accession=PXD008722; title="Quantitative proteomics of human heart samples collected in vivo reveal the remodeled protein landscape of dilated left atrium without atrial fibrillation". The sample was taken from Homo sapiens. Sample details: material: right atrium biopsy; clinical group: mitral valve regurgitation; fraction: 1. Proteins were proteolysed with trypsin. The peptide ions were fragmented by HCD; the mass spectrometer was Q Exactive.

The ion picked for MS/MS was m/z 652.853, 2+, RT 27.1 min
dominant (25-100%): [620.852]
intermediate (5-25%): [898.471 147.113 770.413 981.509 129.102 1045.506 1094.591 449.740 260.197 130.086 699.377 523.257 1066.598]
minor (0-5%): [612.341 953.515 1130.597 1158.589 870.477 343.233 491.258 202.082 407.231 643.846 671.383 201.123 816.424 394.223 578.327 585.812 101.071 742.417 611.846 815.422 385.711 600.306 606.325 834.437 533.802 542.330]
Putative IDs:
#1 SNLREVAQM(+15.99)LK (near certain, 99%)
Modified residues: oxidation on M9
Matched intensity: 88%
Protein match: Tensin-1 (TNS1, Q9HBL0)
Position in protein: 163-173
Order not shown by the fragments: S1-N2, L3-R4
Marked peaks:
prec-CH4SO 2+ 620.852
b8 898.471
y1 147.113
b7 770.413
b9-CH4SO 981.509
y1-H2O 129.102
b9 1045.506
b10-CH4SO 1094.591
b8 2+ 449.740
y2 260.197
y1-NH3 130.086
b6 699.377
b9 2+ 523.257
a10 1130.597
b10 1158.589
a8 870.477
y3-CH4SO 343.233
b2 202.082
y3 407.231
prec-H2O 2+ 643.846
a6 671.383
y7-H2O 816.424
immonium Q 101.071
a7 742.417
b7 2+ 385.711
b5 600.306
y5 606.325
y7 834.437
y5-CH4SO 542.330